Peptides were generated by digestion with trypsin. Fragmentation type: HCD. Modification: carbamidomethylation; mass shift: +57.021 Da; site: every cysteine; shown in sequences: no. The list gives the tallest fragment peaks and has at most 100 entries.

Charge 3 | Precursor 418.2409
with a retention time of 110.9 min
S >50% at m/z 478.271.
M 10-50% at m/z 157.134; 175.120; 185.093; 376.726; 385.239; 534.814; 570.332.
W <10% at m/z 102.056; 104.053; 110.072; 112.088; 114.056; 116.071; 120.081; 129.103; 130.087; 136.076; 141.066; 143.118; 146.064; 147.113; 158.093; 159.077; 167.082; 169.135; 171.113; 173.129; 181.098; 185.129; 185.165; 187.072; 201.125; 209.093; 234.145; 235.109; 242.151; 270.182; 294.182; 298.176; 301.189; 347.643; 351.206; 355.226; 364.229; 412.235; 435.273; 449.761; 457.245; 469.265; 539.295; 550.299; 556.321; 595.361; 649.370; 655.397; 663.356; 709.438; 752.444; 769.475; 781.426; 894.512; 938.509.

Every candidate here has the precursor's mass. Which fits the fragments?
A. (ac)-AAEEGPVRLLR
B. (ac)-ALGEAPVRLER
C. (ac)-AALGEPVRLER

Result: C, (ac)-AALGEPVRLER.

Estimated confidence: high
Annotated peaks:
- 102.056: immonium E
- 112.088: immonium R-NH3
- 114.056: b1
- 143.118: int(LG-CO)
- 157.134: int(AL-CO)
- 158.093: y1-NH3
- 159.077: int(GE-CO)
- 167.082: b2-H2O
- 171.113: int(LG)
- 175.120: y1
- 185.093: b2
- 185.129: int(AL)
- 187.072: int(GE)
- 242.151: int(ALG)
- 270.182: a3
- 298.176: b3
- 376.726: y6-NH3²⁺
- 385.239: y6²⁺
- 412.235: precursor-H2O³⁺
- 449.761: y7²⁺
- 469.265: y8-H2O²⁺
- 478.271: y8²⁺
- 534.814: y9²⁺
- 556.321: y4-NH3
- 570.332: y10²⁺
- 595.361: int(PVRLE)
- 655.397: y5-NH3
- 752.444: y6-NH3
- 769.475: y6
- 938.509: y8-NH3